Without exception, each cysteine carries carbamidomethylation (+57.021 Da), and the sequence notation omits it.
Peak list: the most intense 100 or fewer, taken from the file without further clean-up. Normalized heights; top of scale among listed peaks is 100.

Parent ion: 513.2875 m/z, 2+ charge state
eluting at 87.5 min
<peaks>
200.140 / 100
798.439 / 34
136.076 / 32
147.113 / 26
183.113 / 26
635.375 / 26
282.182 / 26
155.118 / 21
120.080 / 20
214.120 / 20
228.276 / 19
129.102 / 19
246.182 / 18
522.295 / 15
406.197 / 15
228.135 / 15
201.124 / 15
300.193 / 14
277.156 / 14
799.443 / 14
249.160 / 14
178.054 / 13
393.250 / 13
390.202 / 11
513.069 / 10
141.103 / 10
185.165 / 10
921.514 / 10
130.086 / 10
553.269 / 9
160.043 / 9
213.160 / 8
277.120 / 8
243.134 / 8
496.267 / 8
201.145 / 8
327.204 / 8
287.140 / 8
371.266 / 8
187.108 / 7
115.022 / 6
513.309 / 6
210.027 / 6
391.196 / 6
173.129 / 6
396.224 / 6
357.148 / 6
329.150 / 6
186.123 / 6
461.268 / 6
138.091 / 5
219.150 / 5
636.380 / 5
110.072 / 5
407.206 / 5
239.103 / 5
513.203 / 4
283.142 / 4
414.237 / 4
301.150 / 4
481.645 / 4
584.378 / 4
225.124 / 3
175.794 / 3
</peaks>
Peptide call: NLYLEFVK (very strong)
Theoretical neutral mass: 1024.5593 Da; Precursor error: +1.1 ppm; Share of listed intensity explained: 56%; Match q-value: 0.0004; Measured neutral mass: 1024.560 Da; Stretches of unproven order: N1-L2
Peak annotations: 200.140 is a2, 798.439 is y6, 136.076 is immonium Y, 147.113 is y1, 635.375 is y5, 120.080 is immonium F, 129.102 is y1-H2O, 246.182 is y2, 522.295 is y4, 406.197 is int. YLE, 228.135 is b2, 277.156 is int. LY, 799.443 is y6 isotope, 249.160 is int. LY-CO, 393.250 is y3, 390.202 is int. LEF, 130.086 is y1-NH3, 553.269 is int. YLEF, 277.120 is int. EF, 243.134 is int. LE, 201.145 is a2 isotope, 391.196 is b3, 636.380 is y5 isotope, 225.124 is int. LE-H2O

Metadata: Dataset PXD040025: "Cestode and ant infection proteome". The analysed material came from Temnothorax nylanderi. The protease used was trypsin. Instrument and fragmentation method: Q Exactive HF, HCD.